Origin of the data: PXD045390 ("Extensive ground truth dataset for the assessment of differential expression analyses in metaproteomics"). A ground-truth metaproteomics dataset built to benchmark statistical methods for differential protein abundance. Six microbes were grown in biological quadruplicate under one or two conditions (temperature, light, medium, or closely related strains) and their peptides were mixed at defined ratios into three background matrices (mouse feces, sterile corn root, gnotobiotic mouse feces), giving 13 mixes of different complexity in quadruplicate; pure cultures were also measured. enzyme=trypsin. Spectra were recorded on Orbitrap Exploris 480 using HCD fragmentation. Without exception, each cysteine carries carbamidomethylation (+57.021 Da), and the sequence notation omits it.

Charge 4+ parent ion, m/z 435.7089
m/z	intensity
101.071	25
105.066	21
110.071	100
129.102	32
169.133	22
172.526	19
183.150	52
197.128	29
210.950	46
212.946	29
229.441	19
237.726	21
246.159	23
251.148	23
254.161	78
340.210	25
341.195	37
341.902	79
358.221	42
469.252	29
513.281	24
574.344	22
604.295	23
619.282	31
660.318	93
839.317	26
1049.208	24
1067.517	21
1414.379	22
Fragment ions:
ion	m/z
Imm-Q	101.07
Imm-H	110.07
y_2	246.16
b_2	254.16
b_3	341.20
b_4	469.25
y_7	839.32
Leading candidate: RPSQPVVHSDEDM(ox)AR, 90%
Chemical formula: C70H114N24O26S | Calculated monoisotopic mass: 1738.8057 Da | Precursor error: +0.5 ppm | Bond coverage: 5 of 14 | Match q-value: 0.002